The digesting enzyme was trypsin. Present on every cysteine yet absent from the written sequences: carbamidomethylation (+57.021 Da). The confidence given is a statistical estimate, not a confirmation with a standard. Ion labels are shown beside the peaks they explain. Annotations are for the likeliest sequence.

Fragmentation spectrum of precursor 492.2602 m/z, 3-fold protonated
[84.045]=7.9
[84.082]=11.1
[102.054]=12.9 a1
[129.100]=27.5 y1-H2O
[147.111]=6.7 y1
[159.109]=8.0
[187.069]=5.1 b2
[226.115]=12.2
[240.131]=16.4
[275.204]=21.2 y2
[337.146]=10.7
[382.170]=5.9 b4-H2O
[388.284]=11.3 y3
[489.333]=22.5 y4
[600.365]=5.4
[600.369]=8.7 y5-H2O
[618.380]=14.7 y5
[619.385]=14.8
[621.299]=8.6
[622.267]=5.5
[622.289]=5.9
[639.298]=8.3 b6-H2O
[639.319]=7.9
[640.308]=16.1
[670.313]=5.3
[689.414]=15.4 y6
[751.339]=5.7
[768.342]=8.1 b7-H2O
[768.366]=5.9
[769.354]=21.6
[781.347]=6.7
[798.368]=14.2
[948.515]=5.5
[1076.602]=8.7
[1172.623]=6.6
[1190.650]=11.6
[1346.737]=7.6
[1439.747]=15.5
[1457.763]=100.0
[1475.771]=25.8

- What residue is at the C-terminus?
  That is lysine (K).

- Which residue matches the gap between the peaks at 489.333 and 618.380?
  Delta = 129.047; match: glutamate (E) (residue mass 129.043).

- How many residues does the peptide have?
  It has 13 residues.

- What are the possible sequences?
  EGVNKEEAETIKK
P(correct): 99%
Other candidates: none

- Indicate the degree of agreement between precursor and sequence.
  Against the calculated m/z of 492.2631, the error is -5.9 ppm.

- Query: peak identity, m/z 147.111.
  The ion observed at m/z 147.111 is y1. It represents the last residue (K), charge 1+.